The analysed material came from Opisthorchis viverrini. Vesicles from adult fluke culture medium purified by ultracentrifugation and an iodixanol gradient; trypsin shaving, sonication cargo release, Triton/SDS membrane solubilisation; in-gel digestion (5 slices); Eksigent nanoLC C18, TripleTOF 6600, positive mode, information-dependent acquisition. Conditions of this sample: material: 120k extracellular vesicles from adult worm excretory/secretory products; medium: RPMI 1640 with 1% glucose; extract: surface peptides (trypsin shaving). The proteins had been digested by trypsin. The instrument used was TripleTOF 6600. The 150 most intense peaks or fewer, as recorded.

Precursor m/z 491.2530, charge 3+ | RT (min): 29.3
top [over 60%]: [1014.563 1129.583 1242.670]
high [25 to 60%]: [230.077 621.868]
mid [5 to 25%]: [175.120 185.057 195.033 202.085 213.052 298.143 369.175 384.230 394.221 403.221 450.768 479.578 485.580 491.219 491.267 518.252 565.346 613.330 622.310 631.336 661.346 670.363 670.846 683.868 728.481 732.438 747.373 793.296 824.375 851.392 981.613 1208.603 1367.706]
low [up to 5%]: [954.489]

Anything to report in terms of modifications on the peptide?
The answer is no.

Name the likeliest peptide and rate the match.
DNLDNLRLDLDR
P(correct): 99%

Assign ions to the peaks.
1242.670: y10
1129.583: y9
1014.563: y8
230.077: b2
213.052: b2-NH3
485.580: prec-NH3+++
394.221: y6++
631.336: y5
202.085: a2
450.768: y7++
518.252: y4
175.120: y1
403.221: y3
613.330: y5-H2O
824.375: b7-NH3
384.230: NLR internal
954.489: b8

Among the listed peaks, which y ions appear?
y1, y3, y4, y5, y6, y7, y8, y9 and y10.

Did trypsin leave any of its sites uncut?
The count is 1, after R7.